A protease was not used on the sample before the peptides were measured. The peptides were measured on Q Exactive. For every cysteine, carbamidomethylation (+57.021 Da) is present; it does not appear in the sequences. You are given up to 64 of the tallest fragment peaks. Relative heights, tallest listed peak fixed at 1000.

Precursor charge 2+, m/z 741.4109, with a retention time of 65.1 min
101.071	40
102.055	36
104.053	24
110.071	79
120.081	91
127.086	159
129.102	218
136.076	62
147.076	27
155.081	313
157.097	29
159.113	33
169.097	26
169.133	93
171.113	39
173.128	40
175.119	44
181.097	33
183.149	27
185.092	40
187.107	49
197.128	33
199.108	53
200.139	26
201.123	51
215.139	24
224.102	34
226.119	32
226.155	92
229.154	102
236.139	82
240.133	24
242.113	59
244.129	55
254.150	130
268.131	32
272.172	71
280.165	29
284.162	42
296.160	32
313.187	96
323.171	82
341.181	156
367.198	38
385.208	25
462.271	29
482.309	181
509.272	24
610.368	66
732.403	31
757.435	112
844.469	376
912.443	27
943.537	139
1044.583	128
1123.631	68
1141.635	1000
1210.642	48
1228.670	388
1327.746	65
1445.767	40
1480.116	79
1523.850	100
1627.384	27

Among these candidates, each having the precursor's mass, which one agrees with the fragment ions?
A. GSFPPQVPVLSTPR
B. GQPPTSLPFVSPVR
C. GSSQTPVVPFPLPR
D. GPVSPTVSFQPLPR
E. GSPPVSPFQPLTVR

Result: D, GPVSPTVSFQPLPR. b and y ions matched to peaks: 3 for A, 1 for B, 4 for C, 15 for D and 3 for E.

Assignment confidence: confident
Explained peaks: y1 (175.119); y2 (272.172); y4 (482.309); y5 (610.368); y6 (757.435); y7 (844.469); y8 (943.537); y9 (1044.583); y10 (1141.635); y11 (1228.670); y12 (1327.746); b2 (155.081); b3 (254.150); b4 (341.181); b12 (1210.642); y10-H2O (1123.631); b3-H2O (236.139); b4-H2O (323.171); a2 (127.086); a3 (226.155); a4 (313.187); precursor-H2O^2 (732.403); int SP-CO (157.097); int VS-CO (159.113); int VS-H2O (169.097); int PV-CO (169.133); int PT-CO (171.113); int TV-CO (173.128); int PT-H2O (181.097); int SP (185.092); int VS (187.107); int PV (197.128); int PT (199.108); int TV (201.123); int QP (226.119); int PVS (284.162); int VSPT (385.208); Q immonium (101.071); F immonium (120.081)